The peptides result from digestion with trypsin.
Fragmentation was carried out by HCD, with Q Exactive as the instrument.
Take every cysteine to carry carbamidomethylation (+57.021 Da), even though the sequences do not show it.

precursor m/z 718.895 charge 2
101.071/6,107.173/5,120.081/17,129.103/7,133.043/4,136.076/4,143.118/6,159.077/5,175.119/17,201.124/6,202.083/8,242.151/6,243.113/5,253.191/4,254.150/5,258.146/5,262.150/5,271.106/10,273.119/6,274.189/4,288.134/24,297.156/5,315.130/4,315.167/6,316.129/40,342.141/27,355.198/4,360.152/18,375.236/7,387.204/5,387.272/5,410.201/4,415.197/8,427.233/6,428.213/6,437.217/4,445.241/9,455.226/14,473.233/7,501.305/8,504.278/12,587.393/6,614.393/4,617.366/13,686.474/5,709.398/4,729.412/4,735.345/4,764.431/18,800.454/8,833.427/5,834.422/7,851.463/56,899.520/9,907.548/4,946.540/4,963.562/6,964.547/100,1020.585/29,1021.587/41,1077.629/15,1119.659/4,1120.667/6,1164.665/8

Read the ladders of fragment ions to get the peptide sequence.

With a charge of 2+, the precursor at m/z 718.895 amounts to 1435.775 Da as a neutral molecule.

Starting from water plus a proton (19.018), the y series reads from the C-terminus:
y1 175.119: +156.101 = R
y2 262.150: +87.031 = S
y3 375.236: +113.086 = L/I
y4 504.278: +129.042 = E
y5 617.366: +113.088 = L/I
y6 764.431: +147.065 = F
y7 851.463: +87.032 = S
y8 964.547: +113.084 = L/I
y9 1077.629: +113.082 = L/I
y10 1164.665: +87.036 = S
MH+ - last y ion: 272.12 = residues left unassigned

In the b series, reading runs from the N-terminus and begins at a proton (1.007):
b2 159.077: +158.070 = a gap, perhaps A + S, or G + T
b3 273.119: +114.042 = N
b4 360.152: +87.033 = S
b5 473.233: +113.081 = L/I

Reading, N- to C-terminus: {158.070}NSLLSFLELSR (unresolved stretches are given as masses). Each L may be isoleucine.

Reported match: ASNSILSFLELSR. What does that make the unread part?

AS accounts for the 158.070 gap (calc. 158.069).
Total: 1435.767 Da calculated, 1435.775 Da from the precursor.

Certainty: 99%
Ion assignments:
m/z 175.119: y1 +R
m/z 262.150: y2 +S
m/z 375.236: y3 +L
m/z 504.278: y4 +E
m/z 617.366: y5 +L
m/z 764.431: y6 +F
m/z 851.463: y7 +S
m/z 964.547: y8 +L
m/z 1077.629: y9 +I
m/z 1164.665: y10 +S
m/z 159.077: b2 +AS
m/z 273.119: b3 +N
m/z 360.152: b4 +S
m/z 473.233: b5 +I
m/z 946.540: y8-18
m/z 342.141: b4-18
m/z 455.226: b5-18
m/z 445.241: a5
m/z 201.124: internal SI
m/z 202.083: internal SN
m/z 297.156: internal NSI-18
m/z 315.167: internal NSI
m/z 120.081: Imm-F